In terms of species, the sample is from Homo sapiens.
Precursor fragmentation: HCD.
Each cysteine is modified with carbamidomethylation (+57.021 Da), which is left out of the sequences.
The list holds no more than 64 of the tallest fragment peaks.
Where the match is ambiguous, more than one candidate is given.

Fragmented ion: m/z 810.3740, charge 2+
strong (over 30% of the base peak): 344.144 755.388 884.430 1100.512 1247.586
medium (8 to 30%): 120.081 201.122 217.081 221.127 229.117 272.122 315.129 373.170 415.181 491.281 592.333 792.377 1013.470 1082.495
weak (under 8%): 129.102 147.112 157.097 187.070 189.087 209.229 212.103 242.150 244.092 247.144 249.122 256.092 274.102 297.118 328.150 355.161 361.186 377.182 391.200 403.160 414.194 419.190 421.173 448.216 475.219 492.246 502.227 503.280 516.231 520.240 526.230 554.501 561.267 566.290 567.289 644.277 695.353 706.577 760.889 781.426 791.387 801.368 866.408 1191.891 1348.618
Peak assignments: 147.112 -> y1 +K, 491.281 -> y5, 592.333 -> y6 +T, 755.388 -> y7 +Y, 884.430 -> y8 +E, 1013.470 -> y9 +E, 1100.512 -> y10 +S, 1247.586 -> y11 +F, 1348.618 -> y12 +T, 157.097 -> b2 +VG, 272.122 -> b3 +D, 373.170 -> b4 +T, 520.240 -> b5 +F, 866.408 -> y8-H2O, 1082.495 -> y10-H2O, 355.161 -> b4-H2O, 502.227 -> b5-H2O, 129.102 -> a2, 492.246 -> a5, 801.368 -> parent-H2O^2+, 189.087 -> int(DT-CO), 201.122 -> int(SL), 217.081 -> int(DT), 221.127 -> int(TF-CO), 249.122 -> int(TF), 256.092 -> int(GDT-H2O), 274.102 -> int(GDT), 421.173 -> int(GDTF), 120.081 -> imm(F)
Best match: VGDTFSEEYTGSSLK (prob. 0.99)
Formula: C70H106N16O28
Monoisotopic mass: 1618.7362 Da
Intensity explained: 66%
Source protein: DnaJ homolog subfamily B member 12 (DNAJB12, Q9NXW2)
Species: Homo sapiens